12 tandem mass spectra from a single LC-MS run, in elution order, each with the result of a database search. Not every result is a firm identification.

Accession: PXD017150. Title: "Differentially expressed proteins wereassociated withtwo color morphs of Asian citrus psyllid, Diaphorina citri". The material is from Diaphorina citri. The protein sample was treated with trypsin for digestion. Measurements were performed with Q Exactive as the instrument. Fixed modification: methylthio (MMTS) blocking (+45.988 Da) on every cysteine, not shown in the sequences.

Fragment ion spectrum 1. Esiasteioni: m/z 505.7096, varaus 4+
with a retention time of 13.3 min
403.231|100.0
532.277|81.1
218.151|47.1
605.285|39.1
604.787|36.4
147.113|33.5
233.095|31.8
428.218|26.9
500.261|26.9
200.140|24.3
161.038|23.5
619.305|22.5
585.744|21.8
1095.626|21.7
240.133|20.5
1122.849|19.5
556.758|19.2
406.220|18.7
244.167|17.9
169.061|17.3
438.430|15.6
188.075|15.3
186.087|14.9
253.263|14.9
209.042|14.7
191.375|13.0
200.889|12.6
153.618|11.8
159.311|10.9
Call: MEKDSAM[Oxidation]DKADTCEGQAK
Assignment confidence: toss-up, 50%
Also possible: M[Oxidation]EKDSAMDKADTCEGQAK (long shot, 10%)
The doubt is over which residue is modified.
Fragment matches, taking the likeliest candidate: 403.231 y4, 532.277 y5, 218.151 y2, 147.113 y1, 233.095 a2, 200.140 y2-H2O, 186.087 b3-H2O++

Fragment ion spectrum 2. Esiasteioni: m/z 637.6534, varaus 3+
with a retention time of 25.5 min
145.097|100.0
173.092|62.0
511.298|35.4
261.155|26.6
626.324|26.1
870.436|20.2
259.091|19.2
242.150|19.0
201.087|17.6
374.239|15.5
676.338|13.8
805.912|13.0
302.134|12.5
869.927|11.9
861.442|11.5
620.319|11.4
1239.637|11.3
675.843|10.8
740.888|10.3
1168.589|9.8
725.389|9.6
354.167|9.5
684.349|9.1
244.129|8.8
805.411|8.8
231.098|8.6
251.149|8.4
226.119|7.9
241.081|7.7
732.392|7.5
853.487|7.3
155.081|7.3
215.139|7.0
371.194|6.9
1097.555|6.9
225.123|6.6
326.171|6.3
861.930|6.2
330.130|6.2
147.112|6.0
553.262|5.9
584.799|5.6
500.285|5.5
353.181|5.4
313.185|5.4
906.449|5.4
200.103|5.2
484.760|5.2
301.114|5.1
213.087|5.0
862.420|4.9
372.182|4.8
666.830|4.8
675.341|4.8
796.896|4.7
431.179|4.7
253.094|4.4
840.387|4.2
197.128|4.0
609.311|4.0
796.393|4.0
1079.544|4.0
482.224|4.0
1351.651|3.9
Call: no confident match

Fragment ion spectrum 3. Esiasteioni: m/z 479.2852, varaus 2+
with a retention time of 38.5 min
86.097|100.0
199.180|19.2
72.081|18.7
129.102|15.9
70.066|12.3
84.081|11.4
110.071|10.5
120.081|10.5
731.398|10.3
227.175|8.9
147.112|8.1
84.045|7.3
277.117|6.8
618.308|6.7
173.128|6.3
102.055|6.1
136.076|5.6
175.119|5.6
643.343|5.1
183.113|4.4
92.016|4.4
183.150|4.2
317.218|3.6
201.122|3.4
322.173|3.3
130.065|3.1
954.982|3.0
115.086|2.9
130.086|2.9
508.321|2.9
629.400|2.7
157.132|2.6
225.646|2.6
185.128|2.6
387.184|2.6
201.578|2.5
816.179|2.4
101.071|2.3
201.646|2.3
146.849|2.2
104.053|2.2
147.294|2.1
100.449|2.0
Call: LLIGEDGLK
Assignment confidence: likely, 65%
Also possible: nothing close
Fragment matches: 86.097 imm L/I, 199.180 a2, 129.102 y1-H2O, 84.081 imm K-NH3, 731.398 y7, 227.175 b2, 147.112 y1, 84.045 imm E-H2O, 618.308 y6, 102.055 imm E, 317.218 y3, 130.086 y1-NH3

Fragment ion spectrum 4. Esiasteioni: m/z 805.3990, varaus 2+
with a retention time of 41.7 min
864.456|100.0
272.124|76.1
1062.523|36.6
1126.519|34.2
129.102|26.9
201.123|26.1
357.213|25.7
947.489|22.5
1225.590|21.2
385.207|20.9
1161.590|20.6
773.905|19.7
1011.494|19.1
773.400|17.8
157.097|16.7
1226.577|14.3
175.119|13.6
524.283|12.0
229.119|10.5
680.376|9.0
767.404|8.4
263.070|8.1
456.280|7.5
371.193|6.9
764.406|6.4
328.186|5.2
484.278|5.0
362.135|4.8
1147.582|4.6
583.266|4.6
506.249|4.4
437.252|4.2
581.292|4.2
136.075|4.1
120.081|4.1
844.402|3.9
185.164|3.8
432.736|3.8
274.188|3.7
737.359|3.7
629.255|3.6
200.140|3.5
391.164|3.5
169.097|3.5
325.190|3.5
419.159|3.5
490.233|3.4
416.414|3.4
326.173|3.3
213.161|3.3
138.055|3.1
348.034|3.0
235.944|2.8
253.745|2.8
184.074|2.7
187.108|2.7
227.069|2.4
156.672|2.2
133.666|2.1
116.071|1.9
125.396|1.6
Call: none found

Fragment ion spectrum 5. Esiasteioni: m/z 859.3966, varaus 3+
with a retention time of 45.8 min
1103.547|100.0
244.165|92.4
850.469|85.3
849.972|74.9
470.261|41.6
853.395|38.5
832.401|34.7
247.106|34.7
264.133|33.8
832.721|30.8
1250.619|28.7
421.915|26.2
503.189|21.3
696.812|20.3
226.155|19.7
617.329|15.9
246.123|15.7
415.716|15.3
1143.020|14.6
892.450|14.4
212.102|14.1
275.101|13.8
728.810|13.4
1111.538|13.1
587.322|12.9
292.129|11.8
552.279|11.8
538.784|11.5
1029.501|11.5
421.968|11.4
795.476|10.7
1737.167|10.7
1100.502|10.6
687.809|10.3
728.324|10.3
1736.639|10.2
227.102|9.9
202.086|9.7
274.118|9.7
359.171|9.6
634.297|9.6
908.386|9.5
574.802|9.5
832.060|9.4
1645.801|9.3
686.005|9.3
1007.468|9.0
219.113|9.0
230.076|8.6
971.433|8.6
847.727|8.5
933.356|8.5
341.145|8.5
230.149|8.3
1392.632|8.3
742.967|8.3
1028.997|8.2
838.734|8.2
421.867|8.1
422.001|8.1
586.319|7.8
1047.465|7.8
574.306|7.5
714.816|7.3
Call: QYGGDGKEDM[Oxidation]TKFPNFQFPEPK
Assignment confidence: very likely, 90%
Also possible: nothing close
Mods: oxidation on M10
Mass error: -0.4 ppm
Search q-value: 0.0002
Order not fixed by the main ion series: Q1-Y2, G3-K12, P14-N15, F16-Q17, P19-E20, P21-K22
Fragment matches: 1103.547 y9, 244.165 y2, 470.261 y4, 853.395 p-H2O+++, 264.133 a2, 1250.619 y10, 503.189 b5-H2O, 226.155 y2-H2O, 617.329 y5, 1143.020 y20++, 892.450 y7, 212.102 internal PN, 275.101 b2-NH3, 728.810 b13-NH3++, 292.129 b2, 552.279 y9++, 227.102 internal PE, 274.118 b2-H2O, 359.171 internal FPN, 634.297 internal PNFQF, 230.076 internal GGD, 971.433 b17-H2O++, 933.356 b9-NH3, 230.149 internal TK

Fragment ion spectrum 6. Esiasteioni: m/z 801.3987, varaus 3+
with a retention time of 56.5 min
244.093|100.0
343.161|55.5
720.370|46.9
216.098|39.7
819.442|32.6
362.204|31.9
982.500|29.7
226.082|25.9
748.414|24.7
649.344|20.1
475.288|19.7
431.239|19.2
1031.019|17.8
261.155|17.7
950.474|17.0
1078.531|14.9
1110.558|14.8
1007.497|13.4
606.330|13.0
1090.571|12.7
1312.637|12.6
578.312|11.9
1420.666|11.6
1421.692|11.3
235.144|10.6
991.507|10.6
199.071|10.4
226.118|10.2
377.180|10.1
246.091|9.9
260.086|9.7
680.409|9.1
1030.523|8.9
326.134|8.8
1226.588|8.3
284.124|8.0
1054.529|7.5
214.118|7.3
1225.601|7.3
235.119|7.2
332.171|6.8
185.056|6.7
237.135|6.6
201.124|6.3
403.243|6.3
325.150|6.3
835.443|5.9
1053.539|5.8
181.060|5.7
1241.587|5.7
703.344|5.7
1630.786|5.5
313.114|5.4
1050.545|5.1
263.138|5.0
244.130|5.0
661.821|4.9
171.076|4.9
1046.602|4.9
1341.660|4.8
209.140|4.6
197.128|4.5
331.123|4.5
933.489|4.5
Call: NEVPPHVFAVSDGAYVNMLTNK
Assignment confidence: near certain, 99%
Also possible: nothing close
Mods: none
Mass error: +0.3 ppm
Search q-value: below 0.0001
Order not fixed by the main ion series: N1-E2, P4-A9, N21-K22
Fragment matches: 244.093 b2, 343.161 b3, 720.370 y6, 216.098 a2, 819.442 y7, 362.204 y3, 982.500 y8, 226.082 b2-H2O, 649.344 internal PPHVFA, 475.288 y4, 431.239 internal VPPH, 1031.019 y19++ iso1, 261.155 y2, 1110.558 y10, 606.330 y5, 1090.571 b10, 1312.637 y12, 578.312 internal PPHVF, 1420.666 b14, 235.144 internal YV-CO, 991.507 b9, 377.180 internal YVN, 246.091 internal NM, 260.086 internal SDG, 1030.523 y19++, 326.134 b3-NH3, 214.118 internal VN, 1225.601 y11, 235.119 internal PH, 332.171 internal PPH, 237.135 internal HV, 325.150 b3-H2O, 1053.539 y9, 703.344 y6-NH3, 263.138 internal YV, 244.130 y2-NH3, 209.140 internal HV-CO, 197.128 internal VP, 331.123 internal SDGA

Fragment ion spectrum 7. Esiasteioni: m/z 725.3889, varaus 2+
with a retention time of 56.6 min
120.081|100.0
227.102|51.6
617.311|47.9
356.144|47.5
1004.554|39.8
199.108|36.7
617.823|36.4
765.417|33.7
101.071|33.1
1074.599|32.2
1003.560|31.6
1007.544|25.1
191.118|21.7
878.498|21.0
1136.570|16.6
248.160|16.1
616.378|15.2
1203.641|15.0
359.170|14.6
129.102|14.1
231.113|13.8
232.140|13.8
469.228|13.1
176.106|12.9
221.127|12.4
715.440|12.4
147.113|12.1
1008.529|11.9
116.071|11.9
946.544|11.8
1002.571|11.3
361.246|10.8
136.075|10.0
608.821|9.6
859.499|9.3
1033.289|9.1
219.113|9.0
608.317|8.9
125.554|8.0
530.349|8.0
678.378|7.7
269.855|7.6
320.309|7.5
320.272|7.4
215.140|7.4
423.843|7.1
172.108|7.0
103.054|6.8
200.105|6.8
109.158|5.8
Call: no confident match

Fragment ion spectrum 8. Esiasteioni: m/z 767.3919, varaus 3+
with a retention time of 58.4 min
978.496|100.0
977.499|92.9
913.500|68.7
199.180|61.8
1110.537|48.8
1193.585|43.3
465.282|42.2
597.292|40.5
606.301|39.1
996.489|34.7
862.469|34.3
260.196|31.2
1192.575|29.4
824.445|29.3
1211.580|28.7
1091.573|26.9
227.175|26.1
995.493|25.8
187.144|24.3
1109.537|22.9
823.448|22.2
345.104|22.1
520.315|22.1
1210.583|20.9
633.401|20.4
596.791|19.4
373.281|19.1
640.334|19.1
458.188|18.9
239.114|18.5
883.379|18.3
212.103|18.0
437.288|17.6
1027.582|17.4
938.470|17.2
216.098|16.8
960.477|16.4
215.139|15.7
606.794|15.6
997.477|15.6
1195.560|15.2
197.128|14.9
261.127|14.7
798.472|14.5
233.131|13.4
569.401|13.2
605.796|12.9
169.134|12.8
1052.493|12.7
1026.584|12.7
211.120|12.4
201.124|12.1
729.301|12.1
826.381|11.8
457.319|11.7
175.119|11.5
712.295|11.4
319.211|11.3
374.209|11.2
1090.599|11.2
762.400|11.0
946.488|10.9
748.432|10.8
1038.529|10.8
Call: none found

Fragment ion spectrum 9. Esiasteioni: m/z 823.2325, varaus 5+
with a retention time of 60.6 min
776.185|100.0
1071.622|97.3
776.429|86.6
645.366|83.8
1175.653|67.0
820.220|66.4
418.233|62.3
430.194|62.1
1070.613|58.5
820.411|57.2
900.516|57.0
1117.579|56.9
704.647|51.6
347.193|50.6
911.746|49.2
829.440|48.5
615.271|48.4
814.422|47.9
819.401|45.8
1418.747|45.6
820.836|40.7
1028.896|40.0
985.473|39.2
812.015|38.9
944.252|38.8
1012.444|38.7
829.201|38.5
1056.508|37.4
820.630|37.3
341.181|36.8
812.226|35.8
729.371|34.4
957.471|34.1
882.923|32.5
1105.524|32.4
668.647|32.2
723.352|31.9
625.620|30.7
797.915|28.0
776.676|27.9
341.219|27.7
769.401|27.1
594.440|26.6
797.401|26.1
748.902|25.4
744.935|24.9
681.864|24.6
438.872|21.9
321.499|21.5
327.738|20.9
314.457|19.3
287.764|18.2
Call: no reliable match

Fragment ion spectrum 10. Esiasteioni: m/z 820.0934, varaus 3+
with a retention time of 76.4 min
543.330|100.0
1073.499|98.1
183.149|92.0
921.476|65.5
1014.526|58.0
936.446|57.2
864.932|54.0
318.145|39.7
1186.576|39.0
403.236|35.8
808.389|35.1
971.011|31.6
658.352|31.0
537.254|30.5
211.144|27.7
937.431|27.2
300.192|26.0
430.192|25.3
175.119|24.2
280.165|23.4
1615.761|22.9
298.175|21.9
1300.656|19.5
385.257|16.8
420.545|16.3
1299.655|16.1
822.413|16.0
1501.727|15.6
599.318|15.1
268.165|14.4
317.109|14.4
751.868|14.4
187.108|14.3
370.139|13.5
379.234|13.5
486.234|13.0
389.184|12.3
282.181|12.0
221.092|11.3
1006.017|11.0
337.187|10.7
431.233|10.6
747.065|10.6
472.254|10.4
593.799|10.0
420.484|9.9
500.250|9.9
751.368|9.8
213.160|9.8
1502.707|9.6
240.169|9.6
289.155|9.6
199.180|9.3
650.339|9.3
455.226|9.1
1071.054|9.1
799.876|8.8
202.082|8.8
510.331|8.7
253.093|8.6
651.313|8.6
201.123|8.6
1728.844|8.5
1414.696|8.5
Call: unassigned

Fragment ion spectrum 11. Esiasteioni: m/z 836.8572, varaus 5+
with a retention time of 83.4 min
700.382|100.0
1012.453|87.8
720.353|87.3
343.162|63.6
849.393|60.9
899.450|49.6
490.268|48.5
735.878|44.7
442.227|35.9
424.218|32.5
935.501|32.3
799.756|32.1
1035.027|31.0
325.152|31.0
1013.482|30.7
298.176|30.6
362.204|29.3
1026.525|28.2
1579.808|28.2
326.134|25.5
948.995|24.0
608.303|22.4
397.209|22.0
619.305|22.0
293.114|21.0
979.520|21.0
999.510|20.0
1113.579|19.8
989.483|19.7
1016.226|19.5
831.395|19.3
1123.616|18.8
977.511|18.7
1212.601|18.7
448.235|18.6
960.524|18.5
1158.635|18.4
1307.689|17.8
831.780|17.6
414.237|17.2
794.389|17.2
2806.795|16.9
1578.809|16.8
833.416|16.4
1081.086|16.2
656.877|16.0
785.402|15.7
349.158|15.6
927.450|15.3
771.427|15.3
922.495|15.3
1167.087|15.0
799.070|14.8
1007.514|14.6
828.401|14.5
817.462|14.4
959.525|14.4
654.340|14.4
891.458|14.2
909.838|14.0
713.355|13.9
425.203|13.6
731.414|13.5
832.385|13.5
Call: QVDVPSFSGAFGILPNHVPTLAILKPGVITVYETEGASQK
Assignment confidence: toss-up, 60%
Also possible: nothing close
Fragment matches: 1012.453 y9, 720.353 y7, 343.162 b3, 849.393 y8, 490.268 y5, 442.227 b4, 424.218 b4-H2O, 325.152 b3-H2O, 298.176 internal VPT, 362.204 y3, 1579.808 y15 iso1, 326.134 b3-NH3, 608.303 b6-H2O, 619.305 y6, 831.395 y8-H2O, 414.237 a4, 1578.809 y15, 654.340 y12-H2O++, 425.203 y8++, 832.385 y8-NH3

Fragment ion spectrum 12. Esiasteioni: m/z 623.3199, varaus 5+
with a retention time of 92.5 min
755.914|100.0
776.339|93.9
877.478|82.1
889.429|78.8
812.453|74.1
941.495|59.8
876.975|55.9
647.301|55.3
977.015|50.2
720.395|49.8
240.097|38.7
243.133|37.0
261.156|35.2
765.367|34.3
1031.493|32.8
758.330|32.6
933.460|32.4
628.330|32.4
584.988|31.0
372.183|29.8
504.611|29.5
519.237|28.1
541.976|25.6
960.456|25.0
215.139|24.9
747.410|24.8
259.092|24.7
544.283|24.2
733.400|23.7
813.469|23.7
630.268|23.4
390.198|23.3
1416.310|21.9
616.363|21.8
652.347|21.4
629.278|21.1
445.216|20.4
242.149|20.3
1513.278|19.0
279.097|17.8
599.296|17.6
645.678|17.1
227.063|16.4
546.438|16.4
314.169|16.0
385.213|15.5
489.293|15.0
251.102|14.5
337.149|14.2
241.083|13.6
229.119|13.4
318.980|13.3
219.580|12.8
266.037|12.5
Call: no confident match